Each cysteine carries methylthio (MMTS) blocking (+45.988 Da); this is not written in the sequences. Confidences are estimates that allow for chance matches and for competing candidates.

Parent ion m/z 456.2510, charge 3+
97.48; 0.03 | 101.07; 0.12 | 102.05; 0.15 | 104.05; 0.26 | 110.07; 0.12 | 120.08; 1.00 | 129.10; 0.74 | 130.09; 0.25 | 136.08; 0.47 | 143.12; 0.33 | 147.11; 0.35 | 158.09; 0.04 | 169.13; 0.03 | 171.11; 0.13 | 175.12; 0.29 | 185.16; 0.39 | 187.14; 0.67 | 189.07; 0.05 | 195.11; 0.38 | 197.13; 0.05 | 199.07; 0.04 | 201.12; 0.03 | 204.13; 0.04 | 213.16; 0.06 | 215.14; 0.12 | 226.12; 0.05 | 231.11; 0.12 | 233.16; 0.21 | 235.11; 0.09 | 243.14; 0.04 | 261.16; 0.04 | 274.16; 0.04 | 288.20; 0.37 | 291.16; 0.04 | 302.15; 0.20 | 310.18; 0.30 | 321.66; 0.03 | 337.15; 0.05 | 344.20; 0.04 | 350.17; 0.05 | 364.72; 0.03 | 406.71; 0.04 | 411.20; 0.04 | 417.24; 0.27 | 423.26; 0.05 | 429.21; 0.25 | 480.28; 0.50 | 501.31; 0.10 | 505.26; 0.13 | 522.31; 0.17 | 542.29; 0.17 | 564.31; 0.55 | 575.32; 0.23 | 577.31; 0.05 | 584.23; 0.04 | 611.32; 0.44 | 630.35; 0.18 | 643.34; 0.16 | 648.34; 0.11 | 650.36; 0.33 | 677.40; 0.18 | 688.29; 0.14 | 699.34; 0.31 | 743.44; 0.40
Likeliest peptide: TIKNEGIMGLYK
Probability: 99%
Modifications: none
Molecular formula: C61H103N15O18S
Theoretical neutral mass: 1365.7326 Da
Precursor mass error: -1.1 ppm
Matched intensity: 39%
Bonds covered: 7 of 11
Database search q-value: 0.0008
Taxon: Saccharomyces cerevisiae
Measured neutral mass: 1365.731 Da
Residues whose order the peaks leave open: T1-I2, K3-G6
Annotation:
  129.10 y1-H2O
  187.14 a2
  480.28 y4
  136.08 Y immonium
  611.32 y5
  147.11 y1
  310.18 y2
  104.05 M immonium
  429.21 int. KNEG
  130.09 y1-NH3
  302.15 int. GIM
  643.34 b6
  102.05 E immonium
  215.14 b2
  197.13 b2-H2O
  423.26 y3
Probably mixed in: NKNDSELFELR [z=3] - y1 175.12, b2 243.14, y2 288.20, y3 417.24, y4 564.31, y5 677.40, b6 688.29

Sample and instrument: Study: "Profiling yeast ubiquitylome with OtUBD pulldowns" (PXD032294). The sample derives from Saccharomyces cerevisiae. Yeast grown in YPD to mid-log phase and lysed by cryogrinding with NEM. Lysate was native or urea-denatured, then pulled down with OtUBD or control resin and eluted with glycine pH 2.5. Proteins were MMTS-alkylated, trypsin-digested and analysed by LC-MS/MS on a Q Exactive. Recorded for this sample: material: whole cell lysate, affinity pulldown eluate; medium: YPD; time: mid-exponential phase. Digestion was done with trypsin. Measured on Q Exactive.